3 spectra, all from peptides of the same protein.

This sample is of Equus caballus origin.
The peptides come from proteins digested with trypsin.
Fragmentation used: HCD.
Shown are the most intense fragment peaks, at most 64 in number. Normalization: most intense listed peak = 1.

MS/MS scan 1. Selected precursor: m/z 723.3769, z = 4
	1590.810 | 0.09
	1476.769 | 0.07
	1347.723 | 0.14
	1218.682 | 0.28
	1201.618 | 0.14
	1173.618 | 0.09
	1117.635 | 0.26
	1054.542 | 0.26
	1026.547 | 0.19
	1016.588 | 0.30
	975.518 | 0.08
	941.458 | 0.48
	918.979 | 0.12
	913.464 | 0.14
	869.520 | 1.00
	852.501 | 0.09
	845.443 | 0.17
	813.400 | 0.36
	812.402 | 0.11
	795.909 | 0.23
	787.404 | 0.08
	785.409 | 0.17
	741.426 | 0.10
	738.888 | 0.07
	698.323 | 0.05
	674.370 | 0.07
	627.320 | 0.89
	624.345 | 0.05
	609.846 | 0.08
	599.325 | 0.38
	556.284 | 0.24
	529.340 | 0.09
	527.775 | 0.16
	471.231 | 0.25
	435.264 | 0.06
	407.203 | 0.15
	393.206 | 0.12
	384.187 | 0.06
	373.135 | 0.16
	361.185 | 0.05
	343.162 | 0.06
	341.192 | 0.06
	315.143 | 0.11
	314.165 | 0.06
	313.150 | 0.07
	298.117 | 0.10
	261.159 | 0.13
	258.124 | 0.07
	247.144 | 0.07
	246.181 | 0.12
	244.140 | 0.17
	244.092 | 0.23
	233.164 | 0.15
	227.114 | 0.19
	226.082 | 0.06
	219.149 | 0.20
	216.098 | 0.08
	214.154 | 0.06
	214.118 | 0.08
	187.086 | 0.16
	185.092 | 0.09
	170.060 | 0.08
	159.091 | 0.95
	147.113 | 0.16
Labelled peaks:
147.113,y(1)+ +K
246.181,y(2)+ +V
869.520,y(8)+
435.264,y(8)++
1016.588,y(9)+ +F
1117.635,y(10)+ +T
1218.682,y(11)+ +T
609.846,y(11)++
1347.723,y(12)+ +E
674.370,y(12)++
1476.769,y(13)+ +E
738.888,y(13)++
1590.810,y(14)+ +N
795.909,y(14)++
845.443,y(15)++ +V
918.979,y(16)++ +F
975.518,y(17)++ +L
244.140,b(2)+ +SR
341.192,b(3)+ +P
556.284,b(5)+ +SQ
627.320,b(6)+ +A
314.165,b(6)++
813.400,b(7)+ +W
407.203,b(7)++
941.458,b(8)+ +Q
471.231,b(8)++
1054.542,b(9)+ +L
527.775,b(9)++
1201.618,b(10)+ +F
227.114,b(2)-NH3+
599.325,a(6)+
785.409,a(7)+
913.464,a(8)+
1026.547,a(9)+
1173.618,a(10)+
185.092,internal PS
214.118,internal VN
216.098,internal SQ
219.149,internal FV-CO
226.082,internal NE-H2O
233.164,internal LF-CO
244.092,internal NE
247.144,internal FV
258.124,internal AW
261.159,internal LF
313.150,internal PSQ
315.143,internal WQ
343.162,internal VNE
361.185,internal FVN
373.135,internal NEE
384.187,internal PSQA
624.345,internal PSRPSV
698.323,internal PSQAWQ
159.091,W immonium
Shortlist:
1. SRPSQAWQLFVNEETTFPSRPSVVK (very high)

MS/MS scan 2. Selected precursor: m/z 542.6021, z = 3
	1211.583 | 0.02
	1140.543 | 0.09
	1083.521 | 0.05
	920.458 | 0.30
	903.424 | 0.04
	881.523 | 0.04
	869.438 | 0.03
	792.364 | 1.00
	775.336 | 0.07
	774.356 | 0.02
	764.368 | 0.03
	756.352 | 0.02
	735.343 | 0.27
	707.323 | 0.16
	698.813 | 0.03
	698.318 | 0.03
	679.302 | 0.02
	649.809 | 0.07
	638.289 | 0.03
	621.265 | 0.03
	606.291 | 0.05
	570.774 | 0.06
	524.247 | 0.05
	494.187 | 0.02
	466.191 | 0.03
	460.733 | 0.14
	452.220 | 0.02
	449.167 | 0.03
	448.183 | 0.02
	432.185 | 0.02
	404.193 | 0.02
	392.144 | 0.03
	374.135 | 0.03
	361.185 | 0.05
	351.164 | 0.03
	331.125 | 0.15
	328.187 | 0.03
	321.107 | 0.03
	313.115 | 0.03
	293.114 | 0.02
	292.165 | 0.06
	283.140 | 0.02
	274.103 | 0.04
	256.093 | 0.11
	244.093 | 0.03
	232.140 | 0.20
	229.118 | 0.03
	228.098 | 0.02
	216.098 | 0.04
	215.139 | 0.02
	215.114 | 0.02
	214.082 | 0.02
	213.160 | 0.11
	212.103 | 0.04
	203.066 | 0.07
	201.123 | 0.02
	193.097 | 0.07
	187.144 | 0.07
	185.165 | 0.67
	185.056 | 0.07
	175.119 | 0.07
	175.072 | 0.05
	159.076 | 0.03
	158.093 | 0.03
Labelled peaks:
175.119,y(1)+ +R
232.140,y(2)+ +G
361.185,y(3)+ +E
524.247,y(4)+ +Y
638.289,y(5)+ +N
735.343,y(6)+ +P
792.364,y(7)+ +G
920.458,y(8)+ +K
460.733,y(8)++
1083.521,y(9)+ +Y
1140.543,y(10)+ +G
570.774,y(10)++
1211.583,y(11)+ +A
606.291,y(11)++
649.809,y(12)++ +S
707.323,y(13)++ +D
213.160,b(2)+ +VI
328.187,b(3)+ +D
158.093,y(1)-NH3+
215.114,y(2)-NH3+
621.265,y(5)-NH3+
774.356,y(7)-H2O+
775.336,y(7)-NH3+
903.424,y(8)-NH3+
452.220,y(8)-NH3++
698.318,y(13)-H2O++
698.813,y(13)-NH3++
185.165,a(2)+
159.076,internal SA
175.072,internal DS-CO
185.056,internal DS-H2O
201.123,internal ID-CO
203.066,internal DS
212.103,internal PN
216.098,internal SAG
229.118,internal ID
256.093,internal DSA-H2O
274.103,internal DSA
292.165,internal YK
293.114,internal YE
331.125,internal DSAG
432.185,internal GPNY
Shortlist:
1. VIDSAGYKGPNYEGR (very high)

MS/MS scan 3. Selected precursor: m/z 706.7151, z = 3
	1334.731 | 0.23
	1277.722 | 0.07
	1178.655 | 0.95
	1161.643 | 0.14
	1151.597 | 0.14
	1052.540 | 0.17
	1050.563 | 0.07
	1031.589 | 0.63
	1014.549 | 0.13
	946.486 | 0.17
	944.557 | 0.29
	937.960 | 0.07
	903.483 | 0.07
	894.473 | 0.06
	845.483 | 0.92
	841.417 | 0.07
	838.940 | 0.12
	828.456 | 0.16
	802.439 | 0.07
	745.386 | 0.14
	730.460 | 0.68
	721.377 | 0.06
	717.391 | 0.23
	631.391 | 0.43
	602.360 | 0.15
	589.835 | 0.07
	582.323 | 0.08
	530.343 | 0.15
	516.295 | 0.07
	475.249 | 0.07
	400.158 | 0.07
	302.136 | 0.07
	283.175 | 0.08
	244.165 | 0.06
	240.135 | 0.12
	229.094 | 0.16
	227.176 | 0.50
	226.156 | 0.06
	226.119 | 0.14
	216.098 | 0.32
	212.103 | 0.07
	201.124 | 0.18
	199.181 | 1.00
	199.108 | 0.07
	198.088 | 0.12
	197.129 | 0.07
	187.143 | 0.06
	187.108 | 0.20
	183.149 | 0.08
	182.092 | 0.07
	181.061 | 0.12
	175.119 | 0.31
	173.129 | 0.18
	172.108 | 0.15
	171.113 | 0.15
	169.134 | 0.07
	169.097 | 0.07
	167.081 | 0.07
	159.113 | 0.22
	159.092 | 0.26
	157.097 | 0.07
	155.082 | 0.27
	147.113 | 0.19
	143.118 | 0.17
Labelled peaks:
147.113,y(1)+ +K
530.343,y(4)+ +NLR
631.391,y(5)+ +T
730.460,y(6)+ +V
845.483,y(7)+ +D
944.557,y(8)+ +V
1031.589,y(9)+ +S
516.295,y(9)++
1178.655,y(10)+ +F
589.835,y(10)++
1277.722,y(11)+ +V
1334.731,y(12)+ +G
838.940,y(15)++ +NNN
946.486,y(17)++ +SQ
227.176,b(2)+ +IL
841.417,b(8)+
828.456,y(7)-NH3+
1014.549,y(9)-NH3+
1161.643,y(10)-NH3+
937.960,y(17)-NH3++
199.181,a(2)+
157.097,internal GV
159.113,internal SV-CO
169.097,internal SV-H2O
173.129,internal LS-CO
187.108,internal SV
198.088,internal SQ-H2O
201.124,internal LS
216.098,internal SQ
229.094,internal NN
302.136,internal SVD
400.158,internal NNNG
Shortlist:
1. ILSQNNNGVFSVDVTNLRK (very high)

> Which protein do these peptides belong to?
Polymeric immunoglobulin receptor (PIGR, A0A9L0T780).

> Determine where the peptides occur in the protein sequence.
VIDSAGYKGPNYEGR (277-291), ILSQNNNGVFSVDVTNLRK (398-416), SRPSQAWQLFVNEETTFPSRPSVVK (435-459).

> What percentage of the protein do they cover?
7% coverage, from 59 of 862 residues.